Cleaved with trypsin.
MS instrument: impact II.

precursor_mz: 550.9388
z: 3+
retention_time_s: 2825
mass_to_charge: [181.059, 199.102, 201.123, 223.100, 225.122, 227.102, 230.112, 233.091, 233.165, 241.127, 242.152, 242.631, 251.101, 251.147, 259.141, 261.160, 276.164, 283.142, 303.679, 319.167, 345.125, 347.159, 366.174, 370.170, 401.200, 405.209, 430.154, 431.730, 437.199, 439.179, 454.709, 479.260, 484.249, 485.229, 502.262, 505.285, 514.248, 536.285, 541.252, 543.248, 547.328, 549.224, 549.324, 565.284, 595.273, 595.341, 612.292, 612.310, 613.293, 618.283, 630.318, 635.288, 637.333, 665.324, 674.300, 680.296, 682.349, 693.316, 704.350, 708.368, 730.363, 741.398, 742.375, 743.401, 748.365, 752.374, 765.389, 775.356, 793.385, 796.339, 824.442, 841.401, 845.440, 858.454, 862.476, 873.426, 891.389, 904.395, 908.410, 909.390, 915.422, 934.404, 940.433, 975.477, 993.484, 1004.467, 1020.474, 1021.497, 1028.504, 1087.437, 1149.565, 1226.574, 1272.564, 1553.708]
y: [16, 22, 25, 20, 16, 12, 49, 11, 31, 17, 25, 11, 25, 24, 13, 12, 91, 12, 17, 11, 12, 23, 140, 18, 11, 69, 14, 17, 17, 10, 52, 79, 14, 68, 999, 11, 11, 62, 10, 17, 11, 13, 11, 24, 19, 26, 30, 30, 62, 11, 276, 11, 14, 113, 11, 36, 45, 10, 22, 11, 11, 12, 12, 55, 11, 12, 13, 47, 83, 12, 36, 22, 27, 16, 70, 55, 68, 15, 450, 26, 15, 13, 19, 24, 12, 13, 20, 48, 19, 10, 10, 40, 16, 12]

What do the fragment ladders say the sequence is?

The precursor has m/z 550.9388 and charge 3+, which gives a neutral mass of 1649.795 Da.

Beginning at water plus a proton (19.018), read the y ions from the C-terminus:
y2 276.164: +257.146 = tentatively E + K, or R + T, order unknown
y3 405.209: +129.045 = E
y4 502.262: +97.053 = P
y5 630.318: +128.056 = Q
y6 743.401: +113.083 = L/I
Subtract the last y ion from the whole peptide (MH+): 907.40 = a stretch that the mass alone does not identify

b series (read from the N-terminus; start 1.007, a proton):
b 366.174: +365.167 = a stretch that the mass alone does not identify
b 479.260: +113.086 = L/I
b 536.285: +57.025 = G
b 665.324: +129.039 = E
b 793.385: +128.061 = Q
b 908.410: +115.025 = D
b 1021.497: +113.087 = L/I
b 1149.565: +128.068 = Q

Reading, N- to C-terminus: {365.167}LGEQDLQPE{257.146} (unresolved stretches are given as masses). Read L as L or I.

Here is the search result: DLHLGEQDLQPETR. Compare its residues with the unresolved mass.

Gap 365.167 -> DLH (365.170)
Gap 257.146 -> TR (257.149)
The peptide's calculated mass is 1649.801 Da.

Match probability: 0.99
Interpreted peaks: 276.164 (y2 +TR), 405.209 (y3 +E), 502.262 (y4 +P), 630.318 (y5 +Q), 743.401 (y6 +L), 366.174 (b3 +DLH), 479.260 (b4 +L), 536.285 (b5 +G), 665.324 (b6 +E), 793.385 (b7 +Q), 908.410 (b8 +D), 454.709 (b8²⁺), 1021.497 (b9 +L), 1149.565 (b10 +Q), 259.141 (y2-NH3), 484.249 (y4-H2O), 485.229 (y4-NH3), 242.631 (y4-H2O²⁺), 612.310 (y5-H2O), 613.293 (y5-NH3), 841.401 (y7-NH3), 891.389 (b8-NH3), 1004.467 (b9-NH3), 201.123 (a2), 637.333 (a6), 765.389 (a7), 227.102 (internal PE), 242.152 (internal LQ), 430.154 (internal GEQD)